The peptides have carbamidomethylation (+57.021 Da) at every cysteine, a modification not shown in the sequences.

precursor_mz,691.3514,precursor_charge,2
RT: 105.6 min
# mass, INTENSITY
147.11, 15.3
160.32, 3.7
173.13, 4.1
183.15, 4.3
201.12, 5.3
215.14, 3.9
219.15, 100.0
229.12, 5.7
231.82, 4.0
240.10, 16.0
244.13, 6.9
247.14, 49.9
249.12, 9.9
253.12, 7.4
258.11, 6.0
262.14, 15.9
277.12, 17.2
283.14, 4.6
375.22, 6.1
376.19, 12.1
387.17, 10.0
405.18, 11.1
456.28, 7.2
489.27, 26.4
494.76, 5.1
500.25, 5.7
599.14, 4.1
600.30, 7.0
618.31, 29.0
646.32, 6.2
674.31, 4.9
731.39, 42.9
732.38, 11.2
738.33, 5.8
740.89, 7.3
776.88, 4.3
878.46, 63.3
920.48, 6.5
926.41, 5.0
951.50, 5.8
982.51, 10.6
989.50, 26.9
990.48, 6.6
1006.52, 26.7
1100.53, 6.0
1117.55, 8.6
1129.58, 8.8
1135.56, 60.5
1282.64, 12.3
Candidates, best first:
- VFEQFLENLDK - 99%
Mods: none; Elemental formula: C64H96N14O20; Calculated monoisotopic mass: 1380.6925 Da; Protein match: DNA primase (Prim1, A0A9J7J944); Species: Cricetulus griseus; Observed mass: 1380.688 Da
Matched peaks:
* 219.15 = a2
* 878.46 = y7
* 1135.56 = y9
* 247.14 = b2
* 731.39 = y6
* 618.31 = y5
* 989.50 = y8-NH3
* 1006.52 = y8
* 489.27 = y4
* 277.12 = int FE
* 240.10 = int EQ-H2O
* 262.14 = y2
* 147.11 = y1
* 1282.64 = y10
* 376.19 = b3
* 405.18 = int FEQ
* 387.17 = int FEQ-H2O
* 249.12 = int FE-CO
* 1117.55 = y9-H2O
* 600.30 = y5-H2O
* 244.13 = y2-H2O
* 375.22 = y3
* 258.11 = int EQ
* 229.12 = int LD
* 201.12 = int LD-CO
* 494.76 = y8-H2O²⁺

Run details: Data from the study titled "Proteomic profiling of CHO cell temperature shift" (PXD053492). Species of origin: Cricetulus griseus. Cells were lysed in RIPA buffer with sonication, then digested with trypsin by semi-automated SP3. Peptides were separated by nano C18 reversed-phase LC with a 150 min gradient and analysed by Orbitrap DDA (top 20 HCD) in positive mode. Sample details: strain: CHO-K1 (monoclonal antibody producing); material: cells; medium: SFM-II; treatment: 37 °C (no shift). Digestion: trypsin. For these measurements the instrument was Orbitrap Eclipse and fragmentation was done by HCD.